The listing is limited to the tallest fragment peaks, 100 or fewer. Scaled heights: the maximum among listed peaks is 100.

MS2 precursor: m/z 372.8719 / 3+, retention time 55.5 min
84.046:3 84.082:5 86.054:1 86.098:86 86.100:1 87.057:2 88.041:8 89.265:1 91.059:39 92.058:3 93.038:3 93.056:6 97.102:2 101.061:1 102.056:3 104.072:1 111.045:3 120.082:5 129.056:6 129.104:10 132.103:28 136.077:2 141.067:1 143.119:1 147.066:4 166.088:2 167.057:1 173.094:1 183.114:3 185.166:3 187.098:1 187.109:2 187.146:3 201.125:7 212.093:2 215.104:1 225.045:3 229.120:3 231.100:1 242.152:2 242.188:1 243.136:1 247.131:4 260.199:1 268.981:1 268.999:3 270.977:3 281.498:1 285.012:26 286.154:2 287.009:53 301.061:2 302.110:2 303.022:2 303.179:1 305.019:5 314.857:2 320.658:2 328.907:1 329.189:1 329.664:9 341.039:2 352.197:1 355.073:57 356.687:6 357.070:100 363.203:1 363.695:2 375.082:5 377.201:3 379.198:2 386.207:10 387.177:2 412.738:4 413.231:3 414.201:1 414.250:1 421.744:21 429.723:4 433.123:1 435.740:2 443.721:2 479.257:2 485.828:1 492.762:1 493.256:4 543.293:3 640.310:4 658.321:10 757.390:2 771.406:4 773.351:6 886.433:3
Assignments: 132.103 [y1], 247.131 [y2], 286.154 [b2], 414.250 [b3], 543.293 [b4], 658.321 [b5], 329.664 [b5^2], 771.406 [b6], 386.207 [b6^2], 435.740 [b7^2], 493.256 [b8^2], 229.120 [y2-H2O], 640.310 [b5-H2O], 320.658 [b5-H2O^2], 377.201 [b6-H2O^2], 84.046 [E-H2O immonium], 84.082 [K-NH3 immonium], 86.098 [L/I immonium], 88.041 [D immonium], 102.056 [E immonium]
Peptide call: REKEDLVDL (0.99)
Modified residues: none
Formula: C47H81N13O18
Calculated mass: 1115.5823 Da
Error: +10.4 ppm
Bond coverage: 7 of 8
From protein: E3 ubiquitin-protein ligase RNF34 (RNF34, Q969K3)
Location: 138-146
Organism: Homo sapiens
Precursor neutral mass: 1115.594 Da
Order taken from the database: R1-E2

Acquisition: Origin (species): Homo sapiens. Recorded for this sample: strain: HAP1; material: cultured cells; extract: HLA class I immunopeptides (W6/32 immunoprecipitation). Protease digestion: not performed. Acquisition: HCD on Q Exactive HF.